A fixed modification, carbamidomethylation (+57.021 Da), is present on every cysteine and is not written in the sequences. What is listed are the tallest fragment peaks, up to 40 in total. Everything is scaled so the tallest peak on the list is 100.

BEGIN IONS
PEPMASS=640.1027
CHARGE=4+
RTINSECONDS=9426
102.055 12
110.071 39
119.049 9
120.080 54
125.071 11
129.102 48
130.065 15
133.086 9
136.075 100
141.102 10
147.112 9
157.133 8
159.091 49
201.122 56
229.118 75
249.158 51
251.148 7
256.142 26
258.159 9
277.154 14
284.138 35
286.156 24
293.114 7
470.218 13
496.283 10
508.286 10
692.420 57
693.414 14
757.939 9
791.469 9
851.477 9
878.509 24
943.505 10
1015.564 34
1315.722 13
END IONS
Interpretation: VEYIAPWWVVWLHSVPHLGLR (low, 60%)
Annotated peaks:
imm(E) 102.055
imm(H) 110.071
imm(Y) 136.075
imm(W) 159.091
a(2) 201.122
b(2) 229.118
int(LH) 251.148
int(PW-CO) 256.142
int(PW) 284.138
y(9)++ 508.286
y(6) 692.420
y(7) 791.469
y(8) 878.509
y(9) 1015.564

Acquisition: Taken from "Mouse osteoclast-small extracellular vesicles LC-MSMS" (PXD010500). Organism(s): Mus musculus. Conditions of this sample: strain: RAW264.7; material: small extracellular vesicles from maturing osteoclasts; treatment: RANKL 100 ng/mL and M-CSF 10 ng/mL; medium: alpha-MEM with 10% FBS; extract: 100,000 g pellet, tryptic digest. The enzyme used for digestion was trypsin. These spectra were measured on Q Exactive.